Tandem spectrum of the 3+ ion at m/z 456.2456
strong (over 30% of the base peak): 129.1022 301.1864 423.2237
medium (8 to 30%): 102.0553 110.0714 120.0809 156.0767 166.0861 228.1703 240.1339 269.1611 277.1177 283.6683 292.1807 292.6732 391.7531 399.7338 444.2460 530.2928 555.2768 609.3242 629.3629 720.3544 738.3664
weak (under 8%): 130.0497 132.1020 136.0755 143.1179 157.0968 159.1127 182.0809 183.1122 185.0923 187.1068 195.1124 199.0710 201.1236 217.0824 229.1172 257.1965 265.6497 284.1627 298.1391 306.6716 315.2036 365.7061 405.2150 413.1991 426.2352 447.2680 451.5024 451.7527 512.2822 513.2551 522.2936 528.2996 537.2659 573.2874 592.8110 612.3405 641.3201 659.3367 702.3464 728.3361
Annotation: 166.0861: y1+, 423.2237: y3+, 522.2936: y4+, 609.3242: y5+, 738.3664: y6+, 257.1965: b2+, 129.1022: b2++, 530.2928: b5+, 265.6497: b5++, 629.3629: b6+, 277.1177: y2-H2O+, 405.2150: y3-H2O+, 720.3544: y6-H2O+, 512.2822: b5-H2O+, 612.3405: b6-NH3+, 306.6716: b6-NH3++, 592.8110: b11-NH3++, 159.1127: int(SV-CO), 187.1068: int(SV), 199.0710: int(SE-H2O), 201.1236: int(EV-CO), 217.0824: int(SE), 228.1703: int(VK), 229.1172: int(EV), 315.2036: int(SVK), 444.2460: int(ESVK), 102.0553: immonium E, 120.0809: immonium F
Candidate: KKGSEVESVKEF (0.99)
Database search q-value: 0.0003
From protein: cAMP-dependent protein kinase catalytic subunit beta (PRKACB, P22694)
Position in protein: 8-19
Neutral mass: 1365.715 Da
Cleavage: one end was not made by the enzyme
Residues the ladder does not order: G3-E5, K10-E11

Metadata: Sample source (organism): Homo sapiens. Recorded for this sample: material: prefrontal cortex, sarkosyl-insoluble filament extract; clinical group: FTLD-TDP type C; extract: sarkosyl-insoluble, chymotrypsin digest; fraction: 1. Peptides were generated by digestion with chymotrypsin. The instrument was Q Exactive Plus, and the fragmentation method was HCD.